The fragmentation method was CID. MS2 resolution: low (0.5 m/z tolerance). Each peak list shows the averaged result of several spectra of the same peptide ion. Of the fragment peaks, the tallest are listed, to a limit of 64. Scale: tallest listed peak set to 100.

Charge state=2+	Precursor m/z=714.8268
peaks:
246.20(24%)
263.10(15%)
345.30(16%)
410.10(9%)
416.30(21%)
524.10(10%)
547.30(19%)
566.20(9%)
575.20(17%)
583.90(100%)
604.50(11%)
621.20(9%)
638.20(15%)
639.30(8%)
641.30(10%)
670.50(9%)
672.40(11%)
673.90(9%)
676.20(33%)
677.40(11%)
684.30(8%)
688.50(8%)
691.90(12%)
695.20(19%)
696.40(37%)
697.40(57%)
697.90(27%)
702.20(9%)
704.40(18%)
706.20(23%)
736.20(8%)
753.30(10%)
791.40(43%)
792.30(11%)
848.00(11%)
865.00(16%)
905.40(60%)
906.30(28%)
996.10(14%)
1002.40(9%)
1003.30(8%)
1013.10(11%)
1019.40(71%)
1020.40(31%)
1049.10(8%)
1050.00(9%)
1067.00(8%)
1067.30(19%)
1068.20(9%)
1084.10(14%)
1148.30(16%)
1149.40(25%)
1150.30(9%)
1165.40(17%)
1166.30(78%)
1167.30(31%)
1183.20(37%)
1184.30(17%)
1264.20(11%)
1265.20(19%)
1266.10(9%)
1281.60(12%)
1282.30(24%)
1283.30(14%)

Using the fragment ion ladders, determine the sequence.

With a charge of 2+, the precursor at m/z 714.8268 amounts to 1427.639 Da as a neutral molecule.

In the y series, reading runs from the C-terminus and begins at water plus a proton (19.018):
y2 246.20: +227.18 = possibly A + R, or K/Q + V, or L/I + N
y3 345.30: +99.10 = V
y4 416.30: +71.00 = A
y5 547.30: +131.00 = M
y6 676.20: +128.90 = E
y7 791.40: +115.20 = D
y8 905.40: +114.00 = N
y9 1019.40: +114.00 = N
y10 1166.30: +146.90 = F
y11 1281.60: +115.30 = D
How far from the last y ion to MH+? 147.05 = F

b series from the N-terminal end, starting value H+ (1.007):
b2 263.10: +262.09 = possibly D + F, or D + M(+15.99), or M + M, or V + Y
b3 410.10: +147.00 = F
b4 524.10: +114.00 = N
b5 638.20: +114.10 = N
b6 753.30: +115.10 = D
b(n) 1183.20: +429.90 = an unresolved gap
b(n) 1282.30: +99.10 = V
The gap from the last b ion to the whole peptide (MH+, less water) is 128.34, which corresponds to K/Q

The match is the peptide FDFNNDEMAVVK. Its calculated mass is 1427.639 Da. The masses do not tell K from Q, so that choice is not read from the ladders.

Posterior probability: 0.99
Ions assigned: y2 246.20 | b2 263.10 | y3 345.30 | b3 410.10 | y4 416.30 | b4 524.10 | y5 547.30 | y10++ 583.90 | b5-NH3 621.20 | b5 638.20 | b5 isotope 639.30 | y11++ 641.30 | y6 676.20 | b6-NH3 736.20 | b6 753.30 | y7 791.40 | y7 isotope 792.30 | y8 905.40 | y8 isotope 906.30 | y9-NH3 1002.40 | y9 1019.40 | y9 isotope 1020.40 | b9-NH3 1067.30 | b9-NH3 isotope 1068.20 | b10-H2O 1165.40 | y10 1166.30 | y10 isotope 1167.30 | b10 1183.20 | b10 isotope 1184.30 | y11 1281.60 | b11 1282.30 | b11 isotope 1283.30